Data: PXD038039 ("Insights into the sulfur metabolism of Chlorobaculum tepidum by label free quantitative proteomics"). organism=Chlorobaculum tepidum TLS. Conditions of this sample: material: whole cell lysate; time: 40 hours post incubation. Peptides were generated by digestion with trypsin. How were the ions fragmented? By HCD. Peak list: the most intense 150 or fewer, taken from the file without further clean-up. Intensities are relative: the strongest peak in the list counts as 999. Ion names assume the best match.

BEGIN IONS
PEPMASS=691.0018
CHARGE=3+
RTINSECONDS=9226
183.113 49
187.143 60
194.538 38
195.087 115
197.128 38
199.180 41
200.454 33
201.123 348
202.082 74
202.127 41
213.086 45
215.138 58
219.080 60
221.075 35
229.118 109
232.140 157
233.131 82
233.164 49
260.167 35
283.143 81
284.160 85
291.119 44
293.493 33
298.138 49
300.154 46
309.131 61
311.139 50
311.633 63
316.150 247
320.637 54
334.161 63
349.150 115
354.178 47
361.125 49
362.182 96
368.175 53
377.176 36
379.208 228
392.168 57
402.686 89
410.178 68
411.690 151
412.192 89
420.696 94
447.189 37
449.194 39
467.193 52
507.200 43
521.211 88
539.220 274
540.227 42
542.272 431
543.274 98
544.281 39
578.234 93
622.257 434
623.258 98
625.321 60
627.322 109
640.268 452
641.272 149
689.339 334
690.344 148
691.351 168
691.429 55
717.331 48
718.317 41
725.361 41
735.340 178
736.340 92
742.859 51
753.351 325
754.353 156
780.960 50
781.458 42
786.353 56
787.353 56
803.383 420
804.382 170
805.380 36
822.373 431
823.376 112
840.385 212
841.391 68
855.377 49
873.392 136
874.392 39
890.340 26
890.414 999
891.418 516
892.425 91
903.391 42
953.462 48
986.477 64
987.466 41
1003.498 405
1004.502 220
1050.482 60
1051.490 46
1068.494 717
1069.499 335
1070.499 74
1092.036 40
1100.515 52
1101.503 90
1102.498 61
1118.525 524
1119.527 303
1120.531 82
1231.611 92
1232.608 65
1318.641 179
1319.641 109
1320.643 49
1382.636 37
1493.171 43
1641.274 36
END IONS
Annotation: y_2 +GR 232.140, y_3 +F 379.208, y_4 +Y 542.272, y_5 +F 689.339, y_6 +N 803.383, y_7 +S 890.414, y_8 +I 1003.498, y_9 +D 1118.525, y_10 +L 1231.611, y_11 +S 1318.641, b_2 +HG 195.087, b_3 +N 309.131, b_4 +T 410.178, b_5 +E 539.220, b_6 +T 640.268, b_6(2+) 320.637, b_7 +I 753.351, b_7(2+) 377.176, b_8 +S 840.385, b_8(2+) 420.696, b_9 +L 953.462, b_10 +D 1068.494, y_3-NH3 362.182, y_6-NH3 786.353, y_7-NH3 873.392, y_8-NH3 986.477, y_9-H2O 1100.515, y_9-NH3 1101.503, b_3-H2O 291.119, b_4-H2O 392.168, b_5-H2O 521.211, b_6-H2O 622.257, b_6-H2O(2+) 311.633, b_7-H2O 735.340, b_7-H2O(2+) 368.175, b_8-H2O 822.373, b_8-H2O(2+) 411.690, b_10-H2O 1050.482, a_7 725.361, internal-IS-H2O 183.113, internal-TI-CO 187.143, internal-TI-H2O 197.128, internal-IS 201.123, internal-SN 202.082, internal-TI 215.138, internal-LD 229.118, internal-FY-CO 283.143, internal-SLD-H2O 298.138, internal-FY 311.139, internal-SLD 316.150, internal-SNF 349.150, internal-IS+i 202.127, b_8-H2O(2+)+i 412.192, b_5+i 540.227, y_4+i 543.274, y_4+2i 544.281, b_6-H2O+i 623.258, b_6+i 641.272, y_5+i 690.344, b_7-H2O+i 736.340, b_7+i 754.353, y_6-NH3+i 787.353, y_6+i 804.382, y_6+2i 805.380, b_8-H2O+i 823.376, b_8+i 841.391, y_7-NH3+i 874.392, y_7+i 891.418, y_7+2i 892.425, y_8+i 1004.502, b_10-H2O+i 1051.490, b_10+i 1069.499, b_10+2i 1070.499, y_9-NH3+i 1102.498, y_9+i 1119.527, y_9+2i 1120.531, y_10+i 1232.608, y_11+i 1319.641, y_11+2i 1320.643
Ranked matches:
1. HGNTETISLDISNFYFGR [0.99]
Formula: C92H135N25O30; Theoretical neutral mass: 2069.9807 Da; Matched intensity: 86%; Bonds covered: 15 of 17; Order not fixed by the main ion series: H1-G2, G17-R18